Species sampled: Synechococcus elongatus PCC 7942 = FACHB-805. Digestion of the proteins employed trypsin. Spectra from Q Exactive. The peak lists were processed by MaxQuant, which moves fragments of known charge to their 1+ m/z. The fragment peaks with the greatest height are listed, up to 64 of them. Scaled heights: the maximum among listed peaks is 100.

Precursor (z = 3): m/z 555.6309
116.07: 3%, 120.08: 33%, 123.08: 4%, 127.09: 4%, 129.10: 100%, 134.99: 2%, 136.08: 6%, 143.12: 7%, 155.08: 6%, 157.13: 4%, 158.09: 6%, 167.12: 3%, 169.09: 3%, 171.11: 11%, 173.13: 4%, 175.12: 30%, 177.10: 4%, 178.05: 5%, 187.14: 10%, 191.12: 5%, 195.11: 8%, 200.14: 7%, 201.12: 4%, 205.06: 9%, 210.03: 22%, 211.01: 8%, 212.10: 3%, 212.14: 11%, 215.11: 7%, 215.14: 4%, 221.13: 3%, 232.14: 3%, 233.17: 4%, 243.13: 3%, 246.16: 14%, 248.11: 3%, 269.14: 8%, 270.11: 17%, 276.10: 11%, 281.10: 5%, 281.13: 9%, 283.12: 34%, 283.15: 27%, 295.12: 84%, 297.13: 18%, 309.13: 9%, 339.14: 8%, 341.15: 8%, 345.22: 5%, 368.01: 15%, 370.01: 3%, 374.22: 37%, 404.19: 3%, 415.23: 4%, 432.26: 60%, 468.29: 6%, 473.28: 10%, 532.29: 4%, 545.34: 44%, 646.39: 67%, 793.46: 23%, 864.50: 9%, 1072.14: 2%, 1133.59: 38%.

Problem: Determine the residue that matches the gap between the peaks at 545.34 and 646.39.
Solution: Gap: 101.05 | Match: threonine (T) | Residue mass: 101.05

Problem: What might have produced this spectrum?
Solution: KM(ox)GAKPGDAFTISLGR
Match probability: 0.99
Next best: none in contention

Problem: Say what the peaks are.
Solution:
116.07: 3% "?", 120.08: 33% "imm F", 123.08: 4% "?", 127.09: 4% "?", 129.10: 100% "?", 134.99: 2% "?", 136.08: 6% "?", 143.12: 7% "?", 155.08: 6% "?", 157.13: 4% "?", 158.09: 6% "y1-17", 167.12: 3% "?", 169.09: 3% "?", 171.11: 11% "?", 173.13: 4% "?", 175.12: 30% "y1", 177.10: 4% "?", 178.05: 5% "?", 187.14: 10% "?", 191.12: 5% "?", 195.11: 8% "?", 200.14: 7% "?", 201.12: 4% "?", 205.06: 9% "?", 210.03: 22% "?", 211.01: 8% "?", 212.10: 3% "?", 212.14: 11% "b2-64", 215.11: 7% "y2-17", 215.14: 4% "?", 221.13: 3% "?", 232.14: 3% "y2", 233.17: 4% "?", 243.13: 3% "?", 246.16: 14% "?", 248.11: 3% "?", 269.14: 8% "?", 270.11: 17% "int. PGD", 276.10: 11% "int. M(ox)GA", 281.10: 5% "?", 281.13: 9% "?", 283.12: 34% "?", 283.15: 27% "?", 295.12: 84% "?", 297.13: 18% "?", 309.13: 9% "?", 339.14: 8% "?", 341.15: 8% "int. PGDA", 345.22: 5% "y3", 368.01: 15% "?", 370.01: 3% "?", 374.22: 37% "?", 404.19: 3% "b4", 415.23: 4% "y4-17", 432.26: 60% "y4", 468.29: 6% "b5-64", 473.28: 10% "?", 532.29: 4% "b5", 545.34: 44% "y5", 646.39: 67% "y6", 793.46: 23% "y7", 864.50: 9% "y8", 1072.14: 2% "?", 1133.59: 38% "y11".

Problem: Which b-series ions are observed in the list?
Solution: b4 and b5.

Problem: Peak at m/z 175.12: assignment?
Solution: The peak at m/z 175.12 is the ion y1, which here means the last residue (R), charge 1+.

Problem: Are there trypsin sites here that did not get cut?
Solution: 1 skipped, after K1.

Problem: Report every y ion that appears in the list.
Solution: y1, y2, y3, y4, y5, y6, y7, y8 and y11.